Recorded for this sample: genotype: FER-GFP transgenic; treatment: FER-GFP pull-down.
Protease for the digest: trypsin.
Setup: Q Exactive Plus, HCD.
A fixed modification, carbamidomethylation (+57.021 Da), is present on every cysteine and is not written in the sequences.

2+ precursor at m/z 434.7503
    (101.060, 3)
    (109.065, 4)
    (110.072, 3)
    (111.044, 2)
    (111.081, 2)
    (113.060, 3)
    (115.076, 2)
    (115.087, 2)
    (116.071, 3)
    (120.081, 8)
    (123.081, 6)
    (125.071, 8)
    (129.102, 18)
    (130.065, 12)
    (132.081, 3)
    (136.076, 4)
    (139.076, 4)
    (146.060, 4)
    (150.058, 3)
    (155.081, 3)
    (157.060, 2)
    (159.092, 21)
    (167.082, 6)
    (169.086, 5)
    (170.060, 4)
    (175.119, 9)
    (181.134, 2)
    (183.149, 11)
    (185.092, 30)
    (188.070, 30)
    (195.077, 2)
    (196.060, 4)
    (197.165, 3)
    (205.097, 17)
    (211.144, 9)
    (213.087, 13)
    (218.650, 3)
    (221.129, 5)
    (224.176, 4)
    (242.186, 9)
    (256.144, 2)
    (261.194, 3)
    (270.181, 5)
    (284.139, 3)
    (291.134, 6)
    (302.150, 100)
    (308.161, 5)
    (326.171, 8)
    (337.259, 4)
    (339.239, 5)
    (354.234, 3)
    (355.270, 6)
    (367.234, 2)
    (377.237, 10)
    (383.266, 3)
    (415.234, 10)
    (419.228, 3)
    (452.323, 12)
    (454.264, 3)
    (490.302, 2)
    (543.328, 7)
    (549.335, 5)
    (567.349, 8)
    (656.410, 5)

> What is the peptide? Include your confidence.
{"DPLKLPW": 0.99}

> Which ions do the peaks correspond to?
302.150 -> y(2) | 185.092 -> a(2) | 159.092 -> immonium W | 205.097 -> y(1) | 213.087 -> b(2) | 452.323 -> PLKL internal | 183.149 -> PL-CO internal | 415.234 -> y(3) | 377.237 -> y(6)(2+) | 211.144 -> PL internal | 242.186 -> LK internal | 567.349 -> b(5) | 326.171 -> b(3) | 543.328 -> y(4) | 355.270 -> LKL internal | 549.335 -> b(5)-H2O | 308.161 -> b(3)-H2O | 339.239 -> PLK internal | 656.410 -> y(5) | 284.139 -> y(2)-H2O | 454.264 -> b(4) | 195.077 -> b(2)-H2O

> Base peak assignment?
m/z 302.150 corresponds to y(2), i.e. the last 2 residues (PW), charge 1+.

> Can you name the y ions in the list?
y1, y2, y3, y4, y5 and y6.

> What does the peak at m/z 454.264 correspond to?
The peak at m/z 454.264 is the ion b(4), which here means the first 4 residues (DPLK), charge 1+.

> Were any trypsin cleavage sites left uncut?
1: after K4.